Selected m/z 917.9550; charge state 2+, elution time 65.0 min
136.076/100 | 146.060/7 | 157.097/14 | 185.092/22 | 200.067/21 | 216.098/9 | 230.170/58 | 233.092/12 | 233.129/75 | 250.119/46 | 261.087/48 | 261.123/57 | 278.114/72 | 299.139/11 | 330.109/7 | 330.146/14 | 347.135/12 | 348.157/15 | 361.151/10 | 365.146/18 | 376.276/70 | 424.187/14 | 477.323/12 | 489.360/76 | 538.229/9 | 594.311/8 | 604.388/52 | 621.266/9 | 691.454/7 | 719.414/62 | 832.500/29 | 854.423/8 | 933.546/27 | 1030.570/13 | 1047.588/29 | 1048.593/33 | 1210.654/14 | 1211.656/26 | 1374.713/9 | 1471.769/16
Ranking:
1. NYSPYYNTIDDLK(+229.16) [near certain]
Mods: a TMT 6/10/11-plex tag on K13
Chemical formula: C81[13C]4H124N17[15N]O27
Monoisotopic mass: 1833.8988 Da
Intensity explained: 86%
Bonds covered: 10 of 12
Taxon: Homo sapiens
Observed mass: 1833.895 Da
Interpreted peaks: 136.08 is imm Y; 157.10 is int SP-28; 185.09 is int SP; 216.10 is int NT; 230.17 is tag ion; 233.13 is int PY-28; 250.12 is a(2); 261.09 is b(2)-17; 261.12 is int PY; 278.11 is b(2); 330.15 is int YSP-18; 347.14 is b(3)-18; 348.16 is int YSP; 365.15 is b(3); 376.28 is y(1); 424.19 is int PYY; 489.36 is y(2); 538.23 is int PYYN; 604.39 is y(3); 719.41 is y(4); 832.50 is y(5); 933.55 is y(6); 1030.57 is y(7)-17; 1047.59 is y(7); 1048.59 is y(7)+i; 1210.65 is y(8)

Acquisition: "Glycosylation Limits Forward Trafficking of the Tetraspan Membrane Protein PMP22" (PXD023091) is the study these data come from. Organism: Homo sapiens. Conditions of this sample: strain: HEK293; material: cell lysate; treatment: anti-myc co-immunoprecipitation (PMP22 bait); extract: anti-myc immunoprecipitate; method: TMT 6-plex, MudPIT LC-MS/MS. Digestion protease: trypsin. Frag. method: HCD.